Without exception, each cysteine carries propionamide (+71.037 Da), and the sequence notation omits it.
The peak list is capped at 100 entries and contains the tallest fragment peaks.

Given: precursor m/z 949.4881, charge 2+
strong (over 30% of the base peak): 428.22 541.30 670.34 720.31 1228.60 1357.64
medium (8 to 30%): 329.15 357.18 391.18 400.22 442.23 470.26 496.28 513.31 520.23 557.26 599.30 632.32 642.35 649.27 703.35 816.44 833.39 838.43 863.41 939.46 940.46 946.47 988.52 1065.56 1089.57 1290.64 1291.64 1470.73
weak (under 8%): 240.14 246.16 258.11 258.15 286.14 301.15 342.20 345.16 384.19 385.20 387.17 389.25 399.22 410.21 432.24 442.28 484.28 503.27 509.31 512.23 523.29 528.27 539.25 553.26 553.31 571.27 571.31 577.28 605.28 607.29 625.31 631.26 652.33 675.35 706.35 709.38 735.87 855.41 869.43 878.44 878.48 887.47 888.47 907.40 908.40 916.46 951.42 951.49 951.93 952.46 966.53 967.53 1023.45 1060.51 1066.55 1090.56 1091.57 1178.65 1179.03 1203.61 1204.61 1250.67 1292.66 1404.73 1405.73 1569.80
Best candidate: AAGEVLEPANLLAEEKDE [90%]
Modifications: none
Formula: C81H132N20O32
Calculated mass: 1896.9317 Da
Bond coverage: 12 of 17
Source protein: V-type proton ATPase subunit D (ATP6V1D, Q9Y5K8)
Position in protein: 225-242
Cleavage: one end was not made by the enzyme
Peak labels:
240.14  int. EK-H2O
258.15  int. EK
286.14  int. GEV
301.15  a4
329.15  b4
342.20  int. EVL
357.18  int. AGEV
391.18  y3
399.22  int. GEVL
400.22  a5
410.21  b5-H2O
428.22  b5
509.31  int. PANLL
513.31  a6
520.23  y4
523.29  b6-H2O
541.30  b6
631.26  y5-H2O
642.35  a7
649.27  y5
652.33  b7-H2O
670.34  b7
720.31  y6
735.87  y13^2
833.39  y7
838.43  b9
869.43  y16-H2O^2
878.44  y16^2
940.46  p-H2O^2
946.47  y8
952.46  b10
1060.51  y9
1065.56  b11
1178.65  b12
1228.60  y11
1357.64  y12
1470.73  y13
1569.80  y14

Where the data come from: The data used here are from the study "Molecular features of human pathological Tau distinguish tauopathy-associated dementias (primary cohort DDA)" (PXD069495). The analysed material came from Homo sapiens. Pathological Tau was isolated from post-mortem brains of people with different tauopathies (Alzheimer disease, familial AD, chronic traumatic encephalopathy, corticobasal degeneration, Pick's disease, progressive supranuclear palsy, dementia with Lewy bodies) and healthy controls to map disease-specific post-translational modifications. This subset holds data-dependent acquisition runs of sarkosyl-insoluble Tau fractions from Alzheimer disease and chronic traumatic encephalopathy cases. Sample conditions: material: cerebral cortex; clinical group: Alzheimer disease; extract: sarkosyl-insoluble fraction. Digestion protease: trypsin. Instrument = timsTOF Pro.